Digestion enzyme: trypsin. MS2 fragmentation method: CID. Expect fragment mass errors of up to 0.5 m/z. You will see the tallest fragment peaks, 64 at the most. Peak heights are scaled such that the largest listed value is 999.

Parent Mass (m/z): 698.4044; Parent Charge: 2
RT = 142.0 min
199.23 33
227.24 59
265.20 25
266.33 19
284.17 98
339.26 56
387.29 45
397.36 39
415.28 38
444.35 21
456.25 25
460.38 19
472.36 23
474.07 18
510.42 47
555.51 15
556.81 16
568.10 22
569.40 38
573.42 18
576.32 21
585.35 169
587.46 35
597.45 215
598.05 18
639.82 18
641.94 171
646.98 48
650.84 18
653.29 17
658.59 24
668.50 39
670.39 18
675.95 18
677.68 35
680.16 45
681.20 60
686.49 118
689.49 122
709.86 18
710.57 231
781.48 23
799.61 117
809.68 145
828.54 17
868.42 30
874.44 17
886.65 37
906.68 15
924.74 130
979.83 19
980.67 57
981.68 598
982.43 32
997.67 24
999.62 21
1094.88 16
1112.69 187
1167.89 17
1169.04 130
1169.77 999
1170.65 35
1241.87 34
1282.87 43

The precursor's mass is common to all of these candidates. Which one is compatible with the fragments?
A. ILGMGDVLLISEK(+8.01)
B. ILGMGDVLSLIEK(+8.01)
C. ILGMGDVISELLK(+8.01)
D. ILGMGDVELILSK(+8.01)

B, that is, ILGMGDVLSLIEK(+8.01). The number of matched b and y ions is 19 for A, 23 for B, 21 for C and 17 for D.

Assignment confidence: 99%
Annotated peaks:
ion	m/z
a2	199.23
b2	227.24
y2 or b3	284.17
a4	387.29
b4	415.28
a5	444.35
b5	472.36
y4	510.42
b6-H2O	569.40
y11^2	585.35
b6	587.46
y5	597.45
y12^2	641.94
b7-H2O	668.50
b7	686.49
precursor-H2O^2	689.49
y6	710.57
b8-H2O	781.48
b8	799.61
y7	809.68
b9	886.65
y8-H2O	906.68
y8	924.74
y9	981.68
b10	999.62
y10	1112.69
y11	1169.77
y11 M+1	1170.65
b12	1241.87
y12	1282.87